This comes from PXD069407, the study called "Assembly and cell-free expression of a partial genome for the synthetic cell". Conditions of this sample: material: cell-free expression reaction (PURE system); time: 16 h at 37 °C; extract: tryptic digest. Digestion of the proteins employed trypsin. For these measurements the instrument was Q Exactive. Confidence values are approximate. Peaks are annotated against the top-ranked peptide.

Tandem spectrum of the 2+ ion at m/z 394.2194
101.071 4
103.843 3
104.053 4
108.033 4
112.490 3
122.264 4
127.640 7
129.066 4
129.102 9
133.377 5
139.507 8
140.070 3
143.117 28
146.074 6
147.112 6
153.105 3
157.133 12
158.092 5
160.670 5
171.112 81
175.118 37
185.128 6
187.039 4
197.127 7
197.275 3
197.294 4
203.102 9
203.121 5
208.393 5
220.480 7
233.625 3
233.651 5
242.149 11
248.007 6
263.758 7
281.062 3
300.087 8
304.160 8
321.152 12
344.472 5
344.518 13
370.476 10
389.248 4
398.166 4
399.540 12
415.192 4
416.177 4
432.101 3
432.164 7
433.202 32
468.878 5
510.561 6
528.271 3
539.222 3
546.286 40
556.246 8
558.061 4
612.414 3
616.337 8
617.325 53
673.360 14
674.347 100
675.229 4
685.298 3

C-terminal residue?
R = arginine.

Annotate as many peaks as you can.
{"int(GA-CO)": 101.07, "int(GA)": 129.07, "a2": 143.12, "int(AL-CO)": 157.13, "y1-NH3": 158.09, "b2": 171.11, "y1": 175.12, "int(AL)": 185.13, "b3": 242.15, "y2": 304.16, "y3-H2O": 415.19, "y3-NH3": 416.18, "y3": 433.20, "y4-H2O": 528.27, "y4": 546.29, "y5": 617.33, "y6": 674.35}

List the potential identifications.
LGALEER (very high)